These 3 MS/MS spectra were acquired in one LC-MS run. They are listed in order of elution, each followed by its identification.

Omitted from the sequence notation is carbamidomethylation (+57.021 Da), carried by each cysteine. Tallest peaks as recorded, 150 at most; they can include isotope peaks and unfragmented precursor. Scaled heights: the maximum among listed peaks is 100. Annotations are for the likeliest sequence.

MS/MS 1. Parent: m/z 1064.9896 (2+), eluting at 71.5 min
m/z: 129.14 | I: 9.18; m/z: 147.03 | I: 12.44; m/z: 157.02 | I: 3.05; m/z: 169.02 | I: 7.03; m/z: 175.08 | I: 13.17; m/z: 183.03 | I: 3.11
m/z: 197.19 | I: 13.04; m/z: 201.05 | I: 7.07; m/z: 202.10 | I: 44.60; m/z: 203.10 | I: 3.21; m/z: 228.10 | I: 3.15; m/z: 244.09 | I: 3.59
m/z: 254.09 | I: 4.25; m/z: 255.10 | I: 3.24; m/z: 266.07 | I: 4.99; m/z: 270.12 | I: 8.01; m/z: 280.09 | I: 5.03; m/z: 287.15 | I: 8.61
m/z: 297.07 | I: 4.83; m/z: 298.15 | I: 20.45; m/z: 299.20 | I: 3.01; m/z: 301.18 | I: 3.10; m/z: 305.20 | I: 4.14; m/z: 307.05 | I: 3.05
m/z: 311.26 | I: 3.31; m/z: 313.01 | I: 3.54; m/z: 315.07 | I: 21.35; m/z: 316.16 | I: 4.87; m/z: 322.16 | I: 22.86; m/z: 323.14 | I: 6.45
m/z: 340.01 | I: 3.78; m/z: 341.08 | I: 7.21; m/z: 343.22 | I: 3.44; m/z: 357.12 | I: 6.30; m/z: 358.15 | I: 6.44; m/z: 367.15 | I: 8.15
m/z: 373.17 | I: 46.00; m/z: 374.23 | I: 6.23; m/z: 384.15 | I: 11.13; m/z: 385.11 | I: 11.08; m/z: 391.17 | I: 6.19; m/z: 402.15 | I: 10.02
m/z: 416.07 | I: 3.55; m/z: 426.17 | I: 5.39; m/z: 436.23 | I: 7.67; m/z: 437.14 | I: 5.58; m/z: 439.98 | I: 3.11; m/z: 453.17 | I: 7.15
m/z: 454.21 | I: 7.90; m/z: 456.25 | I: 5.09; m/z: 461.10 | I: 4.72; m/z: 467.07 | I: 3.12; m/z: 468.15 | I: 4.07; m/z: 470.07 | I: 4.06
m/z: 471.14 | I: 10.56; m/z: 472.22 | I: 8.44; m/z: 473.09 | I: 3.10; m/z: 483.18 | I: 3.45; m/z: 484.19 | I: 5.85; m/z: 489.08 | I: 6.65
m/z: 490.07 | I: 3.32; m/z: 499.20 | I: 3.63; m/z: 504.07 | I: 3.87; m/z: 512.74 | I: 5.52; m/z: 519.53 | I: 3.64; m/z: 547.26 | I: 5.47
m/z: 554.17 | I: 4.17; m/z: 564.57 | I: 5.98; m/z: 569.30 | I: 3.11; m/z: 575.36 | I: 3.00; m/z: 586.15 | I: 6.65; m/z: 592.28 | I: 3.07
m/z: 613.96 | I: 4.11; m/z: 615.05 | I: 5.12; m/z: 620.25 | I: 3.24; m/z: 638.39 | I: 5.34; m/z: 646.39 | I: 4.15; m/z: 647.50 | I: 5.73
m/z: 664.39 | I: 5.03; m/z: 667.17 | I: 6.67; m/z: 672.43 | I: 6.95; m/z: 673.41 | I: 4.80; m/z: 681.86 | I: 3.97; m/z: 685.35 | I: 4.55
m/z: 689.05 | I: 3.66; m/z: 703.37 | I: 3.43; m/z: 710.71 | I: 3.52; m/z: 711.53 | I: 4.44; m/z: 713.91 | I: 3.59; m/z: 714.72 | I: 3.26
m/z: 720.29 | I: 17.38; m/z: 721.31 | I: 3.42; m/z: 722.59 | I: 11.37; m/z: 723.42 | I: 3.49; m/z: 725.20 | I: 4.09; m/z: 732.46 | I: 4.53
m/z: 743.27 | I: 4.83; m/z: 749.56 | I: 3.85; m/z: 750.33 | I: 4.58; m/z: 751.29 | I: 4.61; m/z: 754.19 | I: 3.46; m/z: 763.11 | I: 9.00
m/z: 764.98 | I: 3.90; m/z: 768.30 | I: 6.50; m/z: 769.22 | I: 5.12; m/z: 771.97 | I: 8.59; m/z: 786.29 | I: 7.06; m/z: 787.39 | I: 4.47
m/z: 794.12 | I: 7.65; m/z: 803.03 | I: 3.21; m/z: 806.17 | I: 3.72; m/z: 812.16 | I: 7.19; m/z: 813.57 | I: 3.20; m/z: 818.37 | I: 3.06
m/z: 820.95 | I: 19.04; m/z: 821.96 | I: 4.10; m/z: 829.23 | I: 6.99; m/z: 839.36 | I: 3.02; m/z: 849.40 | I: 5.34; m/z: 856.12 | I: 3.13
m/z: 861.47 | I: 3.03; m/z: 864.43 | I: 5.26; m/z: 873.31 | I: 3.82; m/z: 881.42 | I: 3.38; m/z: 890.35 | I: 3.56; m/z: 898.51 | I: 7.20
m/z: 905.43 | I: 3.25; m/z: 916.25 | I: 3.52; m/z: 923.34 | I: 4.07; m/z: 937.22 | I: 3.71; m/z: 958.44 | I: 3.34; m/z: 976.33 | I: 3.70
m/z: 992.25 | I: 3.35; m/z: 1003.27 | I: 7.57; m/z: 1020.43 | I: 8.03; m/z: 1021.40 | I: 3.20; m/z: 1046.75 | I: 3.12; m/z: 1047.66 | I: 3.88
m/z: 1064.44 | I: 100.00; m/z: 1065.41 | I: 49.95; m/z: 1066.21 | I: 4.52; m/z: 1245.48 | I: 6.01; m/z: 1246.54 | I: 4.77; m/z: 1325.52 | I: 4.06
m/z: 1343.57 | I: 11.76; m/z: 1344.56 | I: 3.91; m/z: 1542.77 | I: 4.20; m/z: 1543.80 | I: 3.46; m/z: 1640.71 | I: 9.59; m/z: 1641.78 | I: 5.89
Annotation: 175.08 [y1]; 373.17 [y3]; 554.17 [y4]; 829.23 [y7]; 916.25 [y8]; 1003.27 [y9]; 1246.54 [y12]; 1343.57 [y13]; 672.43 [y13²⁺]; 1640.71 [y16]; 820.95 [y16²⁺]; 864.43 [y17²⁺]; 202.10 [b2]; 315.07 [b3]; 402.15 [b4]; 586.15 [b6]; 685.35 [b7]; 786.29 [b8]; 157.02 [y1-H2O]; 456.25 [y4-H3PO4]; 725.20 [y6-NH3]; 818.37 [y8-H3PO4]; 905.43 [y9-H3PO4]; 1245.48 [y13-H3PO4]; 1325.52 [y13-H2O]; 1542.77 [y16-H3PO4]; 297.07 [b3-H2O]; 298.15 [b3-NH3]; 384.15 [b4-H2O]; 471.14 [b5-H2O]; 569.30 [b6-NH3]; 768.30 [b8-H2O]; 287.15 [a3]; 787.39 [b8 M+1]; 1344.56 [y13 M+1]; 1641.78 [y16 M+1]
Candidate: SNISSPVTPTAASSSSTT[+79.9663]PTR - 0.85; or SNISSPVTPTAASSSSTTPT[+79.9663]R - 0.05
Positional isomers that this scan does not fully resolve.
Modifications: phosphorylation on T18 | Calculated mass: 2127.9685 Da | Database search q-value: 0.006

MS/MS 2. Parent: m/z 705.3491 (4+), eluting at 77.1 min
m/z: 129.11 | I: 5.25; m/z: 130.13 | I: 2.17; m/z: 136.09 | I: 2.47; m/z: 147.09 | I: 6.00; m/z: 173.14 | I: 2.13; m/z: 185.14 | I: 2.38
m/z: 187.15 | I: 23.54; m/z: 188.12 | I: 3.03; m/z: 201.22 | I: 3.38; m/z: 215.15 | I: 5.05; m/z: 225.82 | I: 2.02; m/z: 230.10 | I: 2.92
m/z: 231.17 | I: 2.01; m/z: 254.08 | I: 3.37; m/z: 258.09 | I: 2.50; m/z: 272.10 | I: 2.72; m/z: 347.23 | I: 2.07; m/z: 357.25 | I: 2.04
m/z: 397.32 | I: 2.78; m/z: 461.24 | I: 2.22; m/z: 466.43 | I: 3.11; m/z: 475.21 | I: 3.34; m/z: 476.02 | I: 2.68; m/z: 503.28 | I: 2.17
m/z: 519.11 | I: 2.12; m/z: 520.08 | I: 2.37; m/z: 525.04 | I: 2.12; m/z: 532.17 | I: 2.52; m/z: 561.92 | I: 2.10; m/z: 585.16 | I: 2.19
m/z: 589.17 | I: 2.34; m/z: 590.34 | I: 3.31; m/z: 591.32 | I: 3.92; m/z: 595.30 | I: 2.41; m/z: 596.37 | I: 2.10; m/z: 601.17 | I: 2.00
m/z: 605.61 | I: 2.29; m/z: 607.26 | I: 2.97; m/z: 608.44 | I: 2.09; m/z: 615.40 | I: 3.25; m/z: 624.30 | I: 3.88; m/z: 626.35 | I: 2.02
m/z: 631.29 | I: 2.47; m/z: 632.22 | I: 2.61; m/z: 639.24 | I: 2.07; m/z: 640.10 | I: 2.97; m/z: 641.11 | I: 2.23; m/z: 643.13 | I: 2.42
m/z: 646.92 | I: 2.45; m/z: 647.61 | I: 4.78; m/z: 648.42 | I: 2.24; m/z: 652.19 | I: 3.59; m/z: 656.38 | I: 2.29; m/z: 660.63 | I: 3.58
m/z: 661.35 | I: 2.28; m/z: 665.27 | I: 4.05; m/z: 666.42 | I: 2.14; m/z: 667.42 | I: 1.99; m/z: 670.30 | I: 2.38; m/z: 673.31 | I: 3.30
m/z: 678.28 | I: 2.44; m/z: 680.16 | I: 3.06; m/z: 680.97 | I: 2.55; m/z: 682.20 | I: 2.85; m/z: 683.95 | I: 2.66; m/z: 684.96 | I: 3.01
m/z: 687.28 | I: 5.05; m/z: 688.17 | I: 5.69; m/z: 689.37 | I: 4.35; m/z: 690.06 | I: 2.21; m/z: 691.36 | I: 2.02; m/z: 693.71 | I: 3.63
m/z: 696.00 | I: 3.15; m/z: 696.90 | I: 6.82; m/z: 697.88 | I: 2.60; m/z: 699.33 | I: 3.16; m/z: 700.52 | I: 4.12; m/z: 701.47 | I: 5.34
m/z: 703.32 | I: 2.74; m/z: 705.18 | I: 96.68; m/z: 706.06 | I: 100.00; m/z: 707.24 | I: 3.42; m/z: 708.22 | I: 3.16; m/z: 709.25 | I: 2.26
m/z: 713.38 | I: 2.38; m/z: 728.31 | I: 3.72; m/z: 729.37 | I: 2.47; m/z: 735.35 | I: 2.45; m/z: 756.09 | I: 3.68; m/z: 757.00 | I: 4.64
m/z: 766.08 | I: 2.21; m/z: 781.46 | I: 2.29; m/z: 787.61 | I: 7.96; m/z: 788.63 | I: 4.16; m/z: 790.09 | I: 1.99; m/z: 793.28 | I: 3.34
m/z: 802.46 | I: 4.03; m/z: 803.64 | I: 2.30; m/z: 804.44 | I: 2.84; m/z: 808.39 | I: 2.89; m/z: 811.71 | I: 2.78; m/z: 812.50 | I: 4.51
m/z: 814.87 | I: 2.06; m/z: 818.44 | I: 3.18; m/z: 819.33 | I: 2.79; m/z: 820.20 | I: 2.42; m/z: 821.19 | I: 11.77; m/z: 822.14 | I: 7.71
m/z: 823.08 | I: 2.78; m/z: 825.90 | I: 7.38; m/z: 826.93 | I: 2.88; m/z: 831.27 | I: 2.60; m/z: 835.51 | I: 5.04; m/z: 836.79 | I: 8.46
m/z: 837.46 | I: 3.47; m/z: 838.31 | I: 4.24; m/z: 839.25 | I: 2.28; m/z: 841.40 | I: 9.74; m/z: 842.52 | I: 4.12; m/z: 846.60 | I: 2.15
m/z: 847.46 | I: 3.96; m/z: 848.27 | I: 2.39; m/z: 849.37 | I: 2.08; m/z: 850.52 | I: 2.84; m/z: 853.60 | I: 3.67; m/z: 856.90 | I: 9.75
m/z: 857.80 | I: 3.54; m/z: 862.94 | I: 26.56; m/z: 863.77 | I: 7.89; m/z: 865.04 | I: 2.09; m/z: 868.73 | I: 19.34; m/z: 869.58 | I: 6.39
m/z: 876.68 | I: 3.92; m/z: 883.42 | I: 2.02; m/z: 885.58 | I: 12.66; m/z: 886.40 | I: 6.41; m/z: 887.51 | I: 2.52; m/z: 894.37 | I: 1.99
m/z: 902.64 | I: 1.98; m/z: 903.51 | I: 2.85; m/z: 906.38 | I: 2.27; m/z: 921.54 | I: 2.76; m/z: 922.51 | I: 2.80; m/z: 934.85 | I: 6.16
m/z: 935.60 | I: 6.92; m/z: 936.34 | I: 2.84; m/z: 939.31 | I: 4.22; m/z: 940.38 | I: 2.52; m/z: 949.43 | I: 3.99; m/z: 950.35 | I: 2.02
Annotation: 147.09 [y1]; 665.27 [y5]; 793.28 [y6]; 922.51 [y7]; 821.19 [y13²⁺]; 885.58 [y14²⁺]; 868.73 [y21³⁺]; 215.15 [b2]; 595.30 [b5]; 949.43 [b8]; 525.04 [b9²⁺]; 691.36 [b6-NH3]; 187.15 [a2]; 666.42 [y5 M+1]; 950.35 [b8 M+1]
Candidate: TIQDHLLQVEESKDQMEKEM[+15.9949]LEK picked at isotope +1 - 0.98
Modifications: oxidation on M20 | Calculated mass: 2816.3572 Da | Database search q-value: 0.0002 | From protein: Nucleoprotein TPR (Tpr, F6ZDS4) | Residues: 397-419

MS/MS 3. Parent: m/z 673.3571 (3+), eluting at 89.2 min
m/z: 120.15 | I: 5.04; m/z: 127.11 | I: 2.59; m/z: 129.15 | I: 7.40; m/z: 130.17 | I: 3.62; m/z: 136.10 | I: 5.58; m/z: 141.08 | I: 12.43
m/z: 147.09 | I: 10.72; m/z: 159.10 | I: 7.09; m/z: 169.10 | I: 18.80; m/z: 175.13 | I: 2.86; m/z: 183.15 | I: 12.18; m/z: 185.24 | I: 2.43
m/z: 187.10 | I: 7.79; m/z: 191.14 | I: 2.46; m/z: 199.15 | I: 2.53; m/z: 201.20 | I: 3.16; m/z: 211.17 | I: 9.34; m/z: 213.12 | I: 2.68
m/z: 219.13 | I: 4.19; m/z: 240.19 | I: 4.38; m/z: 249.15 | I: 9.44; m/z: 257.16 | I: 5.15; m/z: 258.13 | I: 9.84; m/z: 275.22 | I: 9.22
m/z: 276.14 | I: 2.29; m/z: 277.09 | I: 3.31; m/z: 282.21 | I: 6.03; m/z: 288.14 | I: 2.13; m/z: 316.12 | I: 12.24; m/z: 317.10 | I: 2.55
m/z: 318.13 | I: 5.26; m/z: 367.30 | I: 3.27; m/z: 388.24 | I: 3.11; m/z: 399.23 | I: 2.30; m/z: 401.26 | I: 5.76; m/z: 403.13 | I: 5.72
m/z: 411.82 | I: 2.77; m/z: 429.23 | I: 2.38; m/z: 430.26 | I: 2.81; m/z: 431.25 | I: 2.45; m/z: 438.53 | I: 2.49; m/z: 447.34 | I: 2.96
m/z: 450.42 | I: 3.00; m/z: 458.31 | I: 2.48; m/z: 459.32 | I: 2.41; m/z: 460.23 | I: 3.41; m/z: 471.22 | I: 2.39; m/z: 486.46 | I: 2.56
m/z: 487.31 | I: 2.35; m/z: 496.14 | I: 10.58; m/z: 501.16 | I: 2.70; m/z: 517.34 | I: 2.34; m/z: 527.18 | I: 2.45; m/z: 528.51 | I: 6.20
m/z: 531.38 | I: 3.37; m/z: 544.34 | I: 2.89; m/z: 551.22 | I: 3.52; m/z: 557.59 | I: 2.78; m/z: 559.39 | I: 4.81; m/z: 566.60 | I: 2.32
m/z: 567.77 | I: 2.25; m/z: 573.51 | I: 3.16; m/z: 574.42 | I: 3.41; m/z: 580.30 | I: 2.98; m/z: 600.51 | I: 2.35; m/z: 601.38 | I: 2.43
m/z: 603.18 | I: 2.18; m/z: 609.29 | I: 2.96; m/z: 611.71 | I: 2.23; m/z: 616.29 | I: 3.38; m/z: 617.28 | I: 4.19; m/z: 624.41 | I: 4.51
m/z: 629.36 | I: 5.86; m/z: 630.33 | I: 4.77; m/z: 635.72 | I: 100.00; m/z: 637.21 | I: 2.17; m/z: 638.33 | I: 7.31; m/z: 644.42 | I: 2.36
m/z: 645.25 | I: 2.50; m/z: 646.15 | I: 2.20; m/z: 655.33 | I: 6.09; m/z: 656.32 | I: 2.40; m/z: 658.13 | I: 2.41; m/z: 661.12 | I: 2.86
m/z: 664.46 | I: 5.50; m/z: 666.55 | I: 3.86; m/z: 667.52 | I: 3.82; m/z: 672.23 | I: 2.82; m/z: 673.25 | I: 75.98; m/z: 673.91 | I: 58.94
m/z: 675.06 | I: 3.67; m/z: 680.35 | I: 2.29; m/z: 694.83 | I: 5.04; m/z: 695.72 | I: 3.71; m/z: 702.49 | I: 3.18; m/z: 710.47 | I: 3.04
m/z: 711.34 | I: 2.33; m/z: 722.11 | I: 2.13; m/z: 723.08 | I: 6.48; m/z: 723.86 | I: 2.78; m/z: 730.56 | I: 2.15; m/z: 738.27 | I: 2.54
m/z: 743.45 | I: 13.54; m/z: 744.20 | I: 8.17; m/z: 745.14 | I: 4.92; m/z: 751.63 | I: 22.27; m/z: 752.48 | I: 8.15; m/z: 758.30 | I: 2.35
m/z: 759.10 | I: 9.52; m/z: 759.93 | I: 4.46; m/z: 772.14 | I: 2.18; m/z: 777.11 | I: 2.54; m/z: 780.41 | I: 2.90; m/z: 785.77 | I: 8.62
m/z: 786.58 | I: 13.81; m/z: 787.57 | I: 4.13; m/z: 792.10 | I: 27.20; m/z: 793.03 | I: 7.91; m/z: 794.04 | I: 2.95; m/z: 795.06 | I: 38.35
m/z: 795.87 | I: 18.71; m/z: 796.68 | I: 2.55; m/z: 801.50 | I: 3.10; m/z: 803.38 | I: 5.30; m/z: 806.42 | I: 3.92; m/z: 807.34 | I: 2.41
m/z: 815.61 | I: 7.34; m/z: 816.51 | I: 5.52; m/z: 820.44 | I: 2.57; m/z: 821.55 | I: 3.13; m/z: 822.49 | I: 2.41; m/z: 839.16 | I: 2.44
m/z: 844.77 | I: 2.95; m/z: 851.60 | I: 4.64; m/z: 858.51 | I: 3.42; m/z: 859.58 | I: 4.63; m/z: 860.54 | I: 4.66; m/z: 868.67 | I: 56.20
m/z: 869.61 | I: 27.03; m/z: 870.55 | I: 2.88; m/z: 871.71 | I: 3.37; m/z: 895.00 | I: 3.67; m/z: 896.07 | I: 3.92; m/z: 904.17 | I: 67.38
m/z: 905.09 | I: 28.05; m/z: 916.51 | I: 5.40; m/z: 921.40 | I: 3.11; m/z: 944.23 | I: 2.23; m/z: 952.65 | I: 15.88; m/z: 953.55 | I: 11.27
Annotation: 147.09 [y1]; 275.22 [y2]; 388.24 [y3]; 751.63 [y13²⁺]; 795.06 [y14²⁺]; 868.67 [y15²⁺]; 904.17 [y16²⁺]; 952.65 [y17²⁺]; 635.72 [y17³⁺]; 211.17 [b2]; 282.21 [b3]; 429.23 [b4]; 916.51 [b9]; 258.13 [y2-NH3]; 183.15 [a2]; 120.15 [imm. F]
Candidate: LPAFSGVIMNREENAIQK picked at isotope +1 - 0.99
Modifications: none | Calculated mass: 2016.0462 Da | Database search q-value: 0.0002 | From protein: SPOC domain-containing protein 1 (Spocd1, B1ASB6) | Residues: 628-645

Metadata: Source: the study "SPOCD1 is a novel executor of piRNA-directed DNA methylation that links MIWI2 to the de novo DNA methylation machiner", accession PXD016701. Source species: Mus musculus. The study asks how the piRNA-guided protein MIWI2 directs de novo DNA methylation of young transposable elements in male foetal germ cells. Anti-HA affinity purifications from foetal testes of mice carrying HA-tagged SPOCD1 were compared with the same purification from wild-type testes to find SPOCD1-associated proteins, with lysates treated with benzonase. Sample details: material: foetal testis; time: embryonic day 16.5; genotype: Spocd1 HA-tagged (Spocd1HA/+); treatment: benzonase; extract: anti-HA immunoprecipitation. Protease for the digest: trypsin. The mass spectrometer used was Orbitrap Fusion Lumos, with HCD as the fragmentation method. Fragment tolerance: 0.5 m/z.